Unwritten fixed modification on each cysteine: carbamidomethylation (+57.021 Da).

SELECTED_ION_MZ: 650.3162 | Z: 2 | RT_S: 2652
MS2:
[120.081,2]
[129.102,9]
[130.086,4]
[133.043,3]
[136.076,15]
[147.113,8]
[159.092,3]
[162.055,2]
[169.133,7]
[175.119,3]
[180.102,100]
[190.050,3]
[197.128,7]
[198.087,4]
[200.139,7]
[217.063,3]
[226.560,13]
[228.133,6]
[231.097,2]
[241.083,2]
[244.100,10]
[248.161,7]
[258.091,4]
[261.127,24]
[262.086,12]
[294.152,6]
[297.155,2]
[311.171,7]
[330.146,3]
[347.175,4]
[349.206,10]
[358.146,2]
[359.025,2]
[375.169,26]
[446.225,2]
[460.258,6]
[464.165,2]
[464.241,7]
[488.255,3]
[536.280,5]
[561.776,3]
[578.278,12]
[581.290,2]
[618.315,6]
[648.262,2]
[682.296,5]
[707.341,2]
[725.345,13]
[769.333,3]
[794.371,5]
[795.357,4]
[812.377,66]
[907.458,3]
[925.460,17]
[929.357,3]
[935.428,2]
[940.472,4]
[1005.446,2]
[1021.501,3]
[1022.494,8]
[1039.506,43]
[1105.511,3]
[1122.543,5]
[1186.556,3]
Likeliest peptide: IM[Oxidation]NISFNDTTK (almost certain, 99%)
Modified residues: oxidation on M2 | Precursor error: +0.1 ppm | Precursor neutral mass: 1298.618 Da | Order not fixed by the main ion series: I1-M2, N7-D8
Fragment assignments: 120.081 -> imm. F; 129.102 -> y1-H2O; 130.086 -> y1-NH3; 147.113 -> y1; 197.128 -> b2-CH4SO; 200.139 -> int NI-CO; 228.133 -> int NI; 248.161 -> y2; 261.127 -> b2; 262.086 -> int M[Oxidation]N; 311.171 -> b3-CH4SO; 347.175 -> a3; 349.206 -> y3; 358.146 -> b3-NH3; 375.169 -> b3; 446.225 -> y4-H2O; 460.258 -> a4; 488.255 -> b4; 578.278 -> y5; 618.315 -> precursor-CH4SO++; 707.341 -> y6-H2O; 725.345 -> y6; 794.371 -> y7-H2O; 795.357 -> y7-NH3; 812.377 -> y7; 907.458 -> y8-H2O; 925.460 -> y8; 1021.501 -> y9-H2O; 1039.506 -> y9; 1122.543 -> y10-CH4SO

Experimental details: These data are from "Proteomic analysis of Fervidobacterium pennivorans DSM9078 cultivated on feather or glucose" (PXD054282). The sample derives from Fervidobacterium pennivorans DSM 9078. The sample: strain: DSM 9078; genome: CP003260. Proteolytic enzyme: trypsin. These spectra were measured on Orbitrap Exploris 480.